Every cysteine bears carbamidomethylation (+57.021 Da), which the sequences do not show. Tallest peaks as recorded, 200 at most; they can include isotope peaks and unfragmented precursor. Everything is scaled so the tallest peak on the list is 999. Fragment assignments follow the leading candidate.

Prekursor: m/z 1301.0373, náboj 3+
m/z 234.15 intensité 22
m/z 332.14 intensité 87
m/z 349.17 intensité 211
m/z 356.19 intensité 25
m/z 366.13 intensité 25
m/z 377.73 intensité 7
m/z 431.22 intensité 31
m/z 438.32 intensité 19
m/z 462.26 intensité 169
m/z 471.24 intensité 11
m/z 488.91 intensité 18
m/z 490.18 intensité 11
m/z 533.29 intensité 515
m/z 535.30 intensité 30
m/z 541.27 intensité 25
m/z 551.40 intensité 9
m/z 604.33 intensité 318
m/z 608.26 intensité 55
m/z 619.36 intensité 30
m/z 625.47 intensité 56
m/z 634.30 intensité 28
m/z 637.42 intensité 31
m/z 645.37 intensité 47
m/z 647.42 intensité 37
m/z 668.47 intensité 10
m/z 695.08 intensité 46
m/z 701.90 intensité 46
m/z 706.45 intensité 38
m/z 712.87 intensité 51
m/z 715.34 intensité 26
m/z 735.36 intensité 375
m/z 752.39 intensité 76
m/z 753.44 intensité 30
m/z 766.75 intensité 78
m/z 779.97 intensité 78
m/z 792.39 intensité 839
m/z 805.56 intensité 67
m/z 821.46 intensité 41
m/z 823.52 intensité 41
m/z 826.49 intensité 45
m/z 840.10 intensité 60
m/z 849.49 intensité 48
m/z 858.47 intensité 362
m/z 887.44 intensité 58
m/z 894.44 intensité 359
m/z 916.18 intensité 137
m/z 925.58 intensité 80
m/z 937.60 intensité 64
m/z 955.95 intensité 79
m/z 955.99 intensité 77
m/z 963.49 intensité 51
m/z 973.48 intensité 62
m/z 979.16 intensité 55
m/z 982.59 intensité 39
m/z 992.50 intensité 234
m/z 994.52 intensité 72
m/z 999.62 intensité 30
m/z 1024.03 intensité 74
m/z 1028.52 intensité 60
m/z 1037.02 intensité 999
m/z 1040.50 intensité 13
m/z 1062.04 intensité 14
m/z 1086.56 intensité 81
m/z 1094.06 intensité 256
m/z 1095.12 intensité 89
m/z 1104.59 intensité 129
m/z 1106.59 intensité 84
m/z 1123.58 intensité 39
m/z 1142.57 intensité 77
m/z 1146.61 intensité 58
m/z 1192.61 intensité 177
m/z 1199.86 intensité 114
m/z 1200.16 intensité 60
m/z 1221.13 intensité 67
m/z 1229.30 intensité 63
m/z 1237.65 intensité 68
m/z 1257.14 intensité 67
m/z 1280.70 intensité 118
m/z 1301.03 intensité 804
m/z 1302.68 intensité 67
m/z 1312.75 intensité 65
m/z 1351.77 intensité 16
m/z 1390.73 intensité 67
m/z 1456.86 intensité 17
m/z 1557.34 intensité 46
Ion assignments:
y2 +SK 234.15
y3 +D 349.17
y4 +L 462.26
y5 +A 533.29
y6 +A 604.33
y7 +M 735.36
y8 +G 792.39
y10 +VT 992.50
y12 +SL 1192.61
y17^2+ 858.47
y24^2+ 1280.70
b17^2+ 1037.02
y3-17 332.14
y17-18^2+ 849.49
b17-17^2+ 1028.52
b22-18^2+ 1302.68
prec^3+ 1301.03
Possible sequences:
1) YFSFPGELLMRMLQM[+15.9949]LVLPLIISSLVTGMAALDSK (0.40)
2) YFSFPGELLMRM[+15.9949]LQMLVLPLIISSLVTGMAALDSK (0.25)
3) YFSFPGELLM[+15.9949]RMLQMLVLPLIISSLVTGMAALDSK (0.20)
Same sequence; the site is what is uncertain.
Taxon: Rattus norvegicus | Measured neutral mass: 3900.090 Da

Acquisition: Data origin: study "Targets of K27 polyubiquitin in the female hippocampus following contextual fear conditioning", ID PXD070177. The material is from Rattus norvegicus. Experimental condition: strain: Sprague-Dawley; material: dorsal hippocampus CA1; extract: K27 polyubiquitin immunoprecipitation; sex: female. Protease used: trypsin. Analysis was carried out on Bruker Daltonics timsTOF series.